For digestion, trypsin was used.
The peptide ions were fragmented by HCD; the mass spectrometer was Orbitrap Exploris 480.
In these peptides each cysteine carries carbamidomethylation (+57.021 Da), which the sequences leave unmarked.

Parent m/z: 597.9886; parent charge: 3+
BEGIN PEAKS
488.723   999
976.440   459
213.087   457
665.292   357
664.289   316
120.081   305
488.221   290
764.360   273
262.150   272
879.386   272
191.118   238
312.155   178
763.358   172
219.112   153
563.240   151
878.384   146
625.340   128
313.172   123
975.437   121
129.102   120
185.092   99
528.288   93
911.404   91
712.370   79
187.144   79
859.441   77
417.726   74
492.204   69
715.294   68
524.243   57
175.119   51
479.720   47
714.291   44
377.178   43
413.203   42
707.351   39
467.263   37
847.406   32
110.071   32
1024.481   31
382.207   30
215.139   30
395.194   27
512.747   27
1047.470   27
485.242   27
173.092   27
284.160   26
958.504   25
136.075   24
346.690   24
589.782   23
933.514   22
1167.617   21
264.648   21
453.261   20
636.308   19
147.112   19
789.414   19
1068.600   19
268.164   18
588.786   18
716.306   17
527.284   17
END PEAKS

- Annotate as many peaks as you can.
  175.119  y1 +R
528.288  y6
264.648  y6++
625.340  y7 +P
313.172  y7++
712.370  y8 +S
859.441  y9 +F
958.504  y10 +V
789.414  y16++
215.139  b2 +TL
346.690  b6++
382.207  b7++ +A
417.726  b8++ +A
933.514  b9 +V
467.263  b9++
1167.617  b11 +FS
187.144  a2
110.071  imm(H)
120.081  imm(F)

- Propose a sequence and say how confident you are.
  TLKPDHAAVFSPPAAGGR
How sure: 99%
Probable co-eluting peptide: FAPDVTADDSR/2 at m/z 597.27, with b2 219.112, y2 262.150, y3 377.178, y4 492.204, y5 563.240, y6 664.289, y7 763.358, y8 878.384, y9 975.437